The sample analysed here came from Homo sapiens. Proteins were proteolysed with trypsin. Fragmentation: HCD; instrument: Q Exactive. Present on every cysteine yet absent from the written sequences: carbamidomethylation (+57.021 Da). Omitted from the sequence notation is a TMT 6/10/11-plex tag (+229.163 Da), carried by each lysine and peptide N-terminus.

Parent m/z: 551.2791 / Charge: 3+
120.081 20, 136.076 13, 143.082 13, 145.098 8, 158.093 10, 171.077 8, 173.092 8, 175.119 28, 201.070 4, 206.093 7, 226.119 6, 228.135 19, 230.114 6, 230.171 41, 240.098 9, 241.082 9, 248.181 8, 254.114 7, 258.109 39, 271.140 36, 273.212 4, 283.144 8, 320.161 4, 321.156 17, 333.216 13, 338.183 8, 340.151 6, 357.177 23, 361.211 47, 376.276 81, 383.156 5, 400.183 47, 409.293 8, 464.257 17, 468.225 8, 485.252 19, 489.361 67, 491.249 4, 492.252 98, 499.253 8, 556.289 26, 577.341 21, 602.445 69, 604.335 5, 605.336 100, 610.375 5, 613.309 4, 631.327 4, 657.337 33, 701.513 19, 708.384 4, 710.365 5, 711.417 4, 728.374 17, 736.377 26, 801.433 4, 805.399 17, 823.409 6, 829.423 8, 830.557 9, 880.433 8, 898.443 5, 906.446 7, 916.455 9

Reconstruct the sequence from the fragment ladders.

Charge 3+ and m/z 551.2791 put the neutral mass of the precursor at 1650.815 Da.

y ions: C-terminus first, starting mass water plus a proton (19.018):
y1 175.119: +156.101 = R
y2 338.183: +163.064 = Y
y3 485.252: +147.069 = F
y4 556.289: +71.037 = A
y5 657.337: +101.048 = T
y6 728.374: +71.037 = A
y7 829.423: +101.049 = T
y8 916.455: +87.032 = S
From the final y ion to the full peptide (MH+): 735.37 = a gap, not read here

Reading the b ions from the N-terminus, with a proton (1.007) as the start:
b1 361.211: +360.204 = M with the terminal +229.16
b2 492.252: +131.041 = M
b3 605.336: +113.084 = L/I
b4 736.377: +131.041 = M
b5 823.409: +87.032 = S

The matching peptide is MMLMSTATAFYR; 1650.813 Da is its calculated mass. The masses do not tell L from I, so that choice is not read from the ladders.

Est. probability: 99%
Assignments:
- y1, 175.119
- y2, 338.183
- y3, 485.252
- y4, 556.289
- y5, 657.337
- y6, 728.374
- y7, 829.423
- y8, 916.455
- b1, 361.211
- b2, 492.252
- b3, 605.336
- b4, 736.377
- b5, 823.409
- y1-NH3, 158.093
- y2-NH3, 321.156
- y3-NH3, 468.225
- y6-H2O, 710.365
- y8-H2O, 898.443
- b5-H2O, 805.399
- b6-H2O, 906.446
- a1, 333.216
- a2, 464.257
- a3, 577.341
- a4, 708.384
- int(TA-CO), 145.098
- int(TA), 173.092
- int(TAF), 320.161
- imm. F, 120.081
- imm. Y, 136.076
- intact tag, 230.171